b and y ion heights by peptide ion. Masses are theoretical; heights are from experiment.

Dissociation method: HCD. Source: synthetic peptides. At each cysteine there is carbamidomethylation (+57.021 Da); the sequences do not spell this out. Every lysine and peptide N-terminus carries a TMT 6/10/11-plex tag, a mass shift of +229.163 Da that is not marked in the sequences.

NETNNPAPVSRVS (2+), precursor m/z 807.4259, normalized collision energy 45
m/z = 802.389 rel = 100 ion = b5
m/z = 473.256 rel = 59 ion = b2
m/z = 344.213 rel = 57 ion = b1
m/z = 688.346 rel = 56 ion = b4
m/z = 812.462 rel = 40 ion = y8
m/z = 574.303 rel = 34 ion = b3
m/z = 644.373 rel = 24 ion = y6
m/z = 448.251 rel = 12 ion = y4
m/z = 899.442 rel = 12 ion = b6
m/z = 705.370 rel = 10 ion = b11++
m/z = 970.479 rel = 10 ion = b7
m/z = 361.219 rel = 9 ion = y3
m/z = 205.118 rel = 8 ion = y2
m/z = 715.410 rel = 8 ion = y7
m/z = 547.320 rel = 7 ion = y5
m/z = 926.505 rel = 7 ion = y9
m/z = 1141.596 rel = 7 ion = y11
m/z = 1040.548 rel = 5 ion = y10

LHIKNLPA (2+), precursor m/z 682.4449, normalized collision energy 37
m/z = 532.853 rel = 100 ion = b5++
m/z = 589.395 rel = 73 ion = b6++
m/z = 343.254 rel = 30 ion = b1
m/z = 480.313 rel = 27 ion = b2
m/z = 187.108 rel = 19 ion = y2
m/z = 475.831 rel = 19 ion = b4++
m/z = 1021.636 rel = 16 ion = y7
m/z = 593.397 rel = 14 ion = b3
m/z = 771.493 rel = 14 ion = y5
m/z = 884.577 rel = 6 ion = y6
m/z = 511.321 rel = 4 ion = y7++
m/z = 1064.698 rel = 4 ion = b5
m/z = 637.921 rel = 3 ion = b7++
m/z = 300.192 rel = 2 ion = y3
m/z = 950.655 rel = 2 ion = b4
m/z = 1177.782 rel = 1 ion = b6

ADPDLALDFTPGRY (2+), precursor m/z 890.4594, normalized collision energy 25
m/z = 416.234 rel = 100 ion = b2
m/z = 740.373 rel = 41 ion = y6
m/z = 628.314 rel = 23 ion = b4
m/z = 1364.684 rel = 23 ion = y12
m/z = 1040.546 rel = 22 ion = b8
m/z = 1152.605 rel = 11 ion = y10
m/z = 301.207 rel = 9 ion = b1
m/z = 492.257 rel = 7 ion = y4
m/z = 799.922 rel = 6 ion = b13++
m/z = 812.435 rel = 4 ion = b6
m/z = 855.400 rel = 3 ion = y7
m/z = 1039.521 rel = 3 ion = y9
m/z = 1288.662 rel = 3 ion = b10
m/z = 593.304 rel = 2 ion = y5
m/z = 925.519 rel = 2 ion = b7
m/z = 968.484 rel = 1 ion = y8
m/z = 1479.711 rel = 1 ion = y13

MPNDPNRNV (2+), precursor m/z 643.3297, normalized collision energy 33
m/z = 599.326 rel = 100 ion = y5
m/z = 687.333 rel = 91 ion = b4
m/z = 361.211 rel = 26 ion = b1
m/z = 925.449 rel = 18 ion = y8
m/z = 527.769 rel = 4 ion = b7++
m/z = 584.790 rel = 3 ion = b8++
m/z = 463.228 rel = 2 ion = y8++
m/z = 572.306 rel = 2 ion = b3
m/z = 898.429 rel = 1 ion = b6

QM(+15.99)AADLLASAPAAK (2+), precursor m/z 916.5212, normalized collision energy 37
m/z = 615.403 rel = 100 ion = y4
m/z = 376.276 rel = 40 ion = y1
m/z = 358.229 rel = 36 ion = b1
m/z = 773.472 rel = 27 ion = y6
m/z = 844.509 rel = 27 ion = y7
m/z = 447.313 rel = 26 ion = y2
m/z = 686.440 rel = 22 ion = y5
m/z = 762.365 rel = 20 ion = b5
m/z = 957.593 rel = 14 ion = y8
m/z = 1070.677 rel = 14 ion = y9
m/z = 875.449 rel = 13 ion = b6
m/z = 988.534 rel = 9 ion = b7
m/z = 505.264 rel = 7 ion = b2
m/z = 518.350 rel = 5 ion = y3
m/z = 576.301 rel = 5 ion = b3
m/z = 1059.571 rel = 5 ion = b8
m/z = 1185.704 rel = 5 ion = y10
m/z = 1256.741 rel = 5 ion = y11
m/z = 647.338 rel = 4 ion = b4
m/z = 1146.603 rel = 4 ion = b9
m/z = 1327.778 rel = 4 ion = y12
m/z = 1217.640 rel = 2 ion = b10

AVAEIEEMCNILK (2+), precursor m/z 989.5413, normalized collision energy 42
m/z = 600.355 rel = 100 ion = b4
m/z = 301.207 rel = 88 ion = b1
m/z = 400.276 rel = 64 ion = b2
m/z = 376.276 rel = 60 ion = y1
m/z = 471.313 rel = 52 ion = b3
m/z = 971.525 rel = 42 ion = b7
m/z = 842.482 rel = 38 ion = b6
m/z = 489.360 rel = 37 ion = y2
m/z = 713.440 rel = 36 ion = b5
m/z = 1102.565 rel = 12 ion = b8
m/z = 602.444 rel = 11 ion = y3
m/z = 716.487 rel = 9 ion = y4
m/z = 876.517 rel = 8 ion = y5
m/z = 1376.639 rel = 8 ion = b10
m/z = 1007.558 rel = 6 ion = y6
m/z = 1262.596 rel = 5 ion = b9
m/z = 1265.643 rel = 4 ion = y8
m/z = 1136.600 rel = 3 ion = y7
m/z = 1378.727 rel = 2 ion = y9
m/z = 1489.723 rel = 1 ion = b11
m/z = 1578.807 rel = 1 ion = y11

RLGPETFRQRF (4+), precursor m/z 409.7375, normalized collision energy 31
m/z = 391.740 rel = 100 ion = b5++
m/z = 540.783 rel = 97 ion = y8++
m/z = 442.264 rel = 69 ion = b6++
m/z = 569.294 rel = 67 ion = y9++
m/z = 492.257 rel = 55 ion = y7++
m/z = 278.692 rel = 49 ion = b3++
m/z = 427.735 rel = 44 ion = y6++
m/z = 450.246 rel = 41 ion = y3
m/z = 166.086 rel = 28 ion = y1
m/z = 193.639 rel = 25 ion = b1++
m/z = 396.235 rel = 23 ion = b8+++
m/z = 625.836 rel = 20 ion = y10++
m/z = 327.218 rel = 16 ion = b4++
m/z = 360.858 rel = 16 ion = y8+++
m/z = 438.921 rel = 15 ion = b9+++
m/z = 515.798 rel = 13 ion = b7++
m/z = 322.187 rel = 9 ion = y2
m/z = 303.677 rel = 5 ion = y4++
m/z = 657.878 rel = 5 ion = b9++

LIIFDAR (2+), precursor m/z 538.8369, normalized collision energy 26
m/z = 246.156 rel = 100 ion = y2
m/z = 831.518 rel = 59 ion = b5
m/z = 343.254 rel = 4 ion = b1
m/z = 569.422 rel = 4 ion = b3
m/z = 175.119 rel = 3 ion = y1
m/z = 456.338 rel = 3 ion = b2
m/z = 734.420 rel = 2 ion = y6
m/z = 621.336 rel = 1 ion = y5
m/z = 716.491 rel = 1 ion = b4
m/z = 902.555 rel = 1 ion = b6

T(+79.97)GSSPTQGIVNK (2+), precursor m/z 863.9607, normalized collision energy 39
m/z = 490.319 rel = 100 ion = y2
m/z = 589.387 rel = 82 ion = y3
m/z = 376.276 rel = 73 ion = y1
m/z = 759.493 rel = 52 ion = y5
m/z = 1085.652 rel = 36 ion = y8
m/z = 411.184 rel = 28 ion = b1
m/z = 887.551 rel = 17 ion = y6
m/z = 702.471 rel = 15 ion = y4
m/z = 1316.737 rel = 12 ion = y11
m/z = 1172.684 rel = 10 ion = y9
m/z = 988.599 rel = 7 ion = y7
m/z = 642.270 rel = 6 ion = b4
m/z = 543.329 rel = 5 ion = y8++
m/z = 555.238 rel = 5 ion = b3
m/z = 468.206 rel = 4 ion = b2
m/z = 1259.716 rel = 3 ion = y10
m/z = 1025.450 rel = 2 ion = b8
m/z = 586.845 rel = 1 ion = y9++

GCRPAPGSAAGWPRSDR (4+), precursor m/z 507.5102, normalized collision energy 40
m/z = 175.119 rel = 100 ion = y1
m/z = 628.810 rel = 75 ion = y12++
m/z = 606.311 rel = 67 ion = b11++
m/z = 542.282 rel = 33 ion = b9++
m/z = 577.801 rel = 31 ion = b10++
m/z = 506.763 rel = 27 ion = b8++
m/z = 580.284 rel = 25 ion = y11++
m/z = 508.257 rel = 24 ion = y9++
m/z = 302.165 rel = 21 ion = b3++
m/z = 712.855 rel = 21 ion = y14++
m/z = 618.307 rel = 19 ion = b16+++
m/z = 447.222 rel = 15 ion = b2
m/z = 664.329 rel = 14 ion = y13++
m/z = 377.178 rel = 13 ion = y3
m/z = 315.670 rel = 10 ion = y5++
m/z = 287.192 rel = 9 ion = b1
m/z = 551.773 rel = 8 ion = y10++
m/z = 419.543 rel = 7 ion = y12+++
m/z = 1211.615 rel = 7 ion = b11
m/z = 463.247 rel = 6 ion = b7++
m/z = 386.210 rel = 5 ion = b5++
m/z = 630.332 rel = 5 ion = y5
m/z = 699.351 rel = 5 ion = b12++
m/z = 350.692 rel = 4 ion = b4++
m/z = 290.146 rel = 3 ion = y2
m/z = 550.954 rel = 3 ion = b14+++
m/z = 408.709 rel = 2 ion = y6++

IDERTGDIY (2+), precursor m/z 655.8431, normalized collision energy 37
m/z = 508.764 rel = 100 ion = b7++
m/z = 853.405 rel = 59 ion = y7
m/z = 458.281 rel = 49 ion = b2
m/z = 587.324 rel = 10 ion = b3
m/z = 724.362 rel = 10 ion = y6
m/z = 968.432 rel = 10 ion = y8
m/z = 182.081 rel = 8 ion = y1
m/z = 343.254 rel = 8 ion = b1
m/z = 372.216 rel = 8 ion = b4++
m/z = 565.306 rel = 4 ion = b8++
m/z = 451.251 rel = 3 ion = b6++
m/z = 1016.521 rel = 3 ion = b7
m/z = 295.165 rel = 2 ion = y2
m/z = 901.494 rel = 2 ion = b6

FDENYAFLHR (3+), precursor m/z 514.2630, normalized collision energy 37
m/z = 735.351 rel = 100 ion = b4
m/z = 572.330 rel = 69 ion = y4
m/z = 492.266 rel = 55 ion = b2
m/z = 621.308 rel = 53 ion = b3
m/z = 643.367 rel = 48 ion = y5
m/z = 175.119 rel = 37 ion = y1
m/z = 425.262 rel = 35 ion = y3
m/z = 312.178 rel = 25 ion = y2
m/z = 898.414 rel = 15 ion = b5
m/z = 377.239 rel = 12 ion = b1
m/z = 806.431 rel = 9 ion = y6
m/z = 969.452 rel = 7 ion = b6
m/z = 286.669 rel = 4 ion = y4++
m/z = 156.593 rel = 3 ion = y2++
m/z = 213.135 rel = 3 ion = y3++
m/z = 322.187 rel = 3 ion = y5++
m/z = 1116.520 rel = 2 ion = b7